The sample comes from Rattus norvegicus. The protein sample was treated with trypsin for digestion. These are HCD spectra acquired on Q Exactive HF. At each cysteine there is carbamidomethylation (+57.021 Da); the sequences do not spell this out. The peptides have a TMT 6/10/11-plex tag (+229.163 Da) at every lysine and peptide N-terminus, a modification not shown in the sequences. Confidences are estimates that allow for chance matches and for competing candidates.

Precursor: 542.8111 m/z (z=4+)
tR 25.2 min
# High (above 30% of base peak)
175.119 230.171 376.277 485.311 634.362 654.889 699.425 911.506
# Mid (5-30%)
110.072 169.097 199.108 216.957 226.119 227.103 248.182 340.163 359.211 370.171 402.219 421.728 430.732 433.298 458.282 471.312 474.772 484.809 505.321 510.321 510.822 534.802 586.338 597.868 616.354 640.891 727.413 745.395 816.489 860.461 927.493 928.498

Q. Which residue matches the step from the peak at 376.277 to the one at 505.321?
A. The difference is 129.044, which corresponds to glutamate (E), residue mass 129.043.

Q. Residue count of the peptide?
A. Peptide length = 13 residues.

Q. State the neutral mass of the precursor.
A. 2167.215 Da = 4 × (m/z − 1.00728).

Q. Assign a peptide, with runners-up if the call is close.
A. DGPLKPQNPEEEK
Match probability: 0.99

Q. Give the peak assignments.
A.
ion	m/z
tag ion	230.171
int PQN	340.163
y1	376.277
b2	402.219
y5-H2O++	421.728
y5++	430.732
b5++	485.311
y2	505.321
b7++	597.868
y3-H2O	616.354
y3	634.362
b8++	654.889
y4-H2O	745.395
y5	860.461

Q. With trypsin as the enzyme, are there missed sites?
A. The peptide contains none.